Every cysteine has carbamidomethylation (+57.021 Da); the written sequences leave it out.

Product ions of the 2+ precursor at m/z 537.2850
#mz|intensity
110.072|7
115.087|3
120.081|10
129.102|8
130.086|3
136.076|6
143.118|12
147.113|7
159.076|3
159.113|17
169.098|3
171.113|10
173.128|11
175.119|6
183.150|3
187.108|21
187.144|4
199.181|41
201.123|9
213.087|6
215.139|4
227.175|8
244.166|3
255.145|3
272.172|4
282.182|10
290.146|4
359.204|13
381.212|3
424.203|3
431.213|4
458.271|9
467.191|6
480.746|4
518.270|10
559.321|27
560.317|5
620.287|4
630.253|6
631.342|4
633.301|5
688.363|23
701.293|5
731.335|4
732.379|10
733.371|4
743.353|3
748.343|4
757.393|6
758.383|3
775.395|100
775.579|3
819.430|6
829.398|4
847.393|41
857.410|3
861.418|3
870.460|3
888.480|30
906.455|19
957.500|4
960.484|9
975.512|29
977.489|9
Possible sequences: {"LIDVN[+0.9840]HYAK": 0.99}
Mods: deamidation on N5; Elemental formula: C49H76N12O15; Error: +0.1 ppm; Matched intensity: 28%; Backbone bonds with an ion: 7 of 8; Measured neutral mass: 1072.555 Da; Order not shown by the fragments: Y7-A8
Assignments:
110.072 imm(H)
129.102 y1-H2O
130.086 y1-NH3
136.076 imm(Y)
147.113 y1
199.181 a2
201.123 y2-NH3
227.175 b2
381.212 y3
424.203 y7++
467.191 internal DVN[+0.9840]H
480.746 y8++
518.270 y4
633.301 y5
732.379 y6
829.398 y7-H2O
847.393 y7
960.484 y8

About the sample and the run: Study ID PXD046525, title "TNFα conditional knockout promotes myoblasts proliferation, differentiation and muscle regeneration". Species of origin: Mus musculus. The study asks how loss of TNFα in muscle affects myoblast differentiation and which proteins in the TNFα pathway change. Primary myoblasts from floxed control and TNFα conditional knockout mice were differentiated for 2 days, and their nuclear and cytoplasmic proteins were profiled separately. Conditions of this sample: material: primary myoblasts; genotype: floxed control (Tnf flox); time: 2 days differentiation; extract: nuclear protein fraction. Proteolysis: trypsin. Instrument: Orbitrap Exploris 480 (fragmentation by HCD).